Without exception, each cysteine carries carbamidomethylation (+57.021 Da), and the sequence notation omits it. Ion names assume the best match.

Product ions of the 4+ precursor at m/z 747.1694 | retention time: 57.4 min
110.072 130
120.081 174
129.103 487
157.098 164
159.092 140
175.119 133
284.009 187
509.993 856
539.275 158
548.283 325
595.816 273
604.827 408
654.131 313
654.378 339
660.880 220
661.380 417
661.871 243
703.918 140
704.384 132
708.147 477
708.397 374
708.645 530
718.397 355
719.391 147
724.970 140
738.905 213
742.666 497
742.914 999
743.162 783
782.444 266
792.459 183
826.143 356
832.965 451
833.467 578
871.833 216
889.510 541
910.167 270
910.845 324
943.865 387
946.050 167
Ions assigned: [(175.12, "y(1)"), (833.47, "y(7)"), (660.88, "y(11) 2+"), (718.40, "y(12) 2+"), (782.44, "y(13) 2+"), (832.97, "y(14) 2+"), (889.51, "y(15) 2+"), (946.05, "y(16) 2+"), (792.46, "y(20) 3+"), (826.14, "y(21) 3+"), (871.83, "y(22) 3+"), (910.17, "y(23) 3+"), (943.87, "y(24) 3+"), (708.15, "y(24) 4+"), (157.10, "b(2)"), (548.28, "b(10) 2+"), (604.83, "b(11) 2+"), (539.28, "b(10)-H2O 2+"), (595.82, "b(11)-H2O 2+"), (129.10, "a(2)"), (742.67, "precursor-H2O 4+"), (742.91, "precursor-NH3 4+"), (110.07, "immonium H"), (120.08, "immonium F"), (708.40, "y(24) 4+ isotope"), (708.65, "y(24) 4+ 2nd isotope"), (743.16, "precursor-NH3 4+ isotope")]
Suggested sequence: GVTDHTQRLSIITKDLFQVAFNRVAR
Conf.: almost certain
PTMs: none
Precursor error: +5.9 ppm
Explained intensity: 73%
Cleavages seen: 13 of 25
Protein: Cytoplasmic dynein 1 heavy chain 1 (DYNC1H1, Q14204)
Protein positions: 3848-3873
Species: Homo sapiens

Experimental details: This sample is of Homo sapiens origin. The protease used was trypsin. Fragmentation | HCD.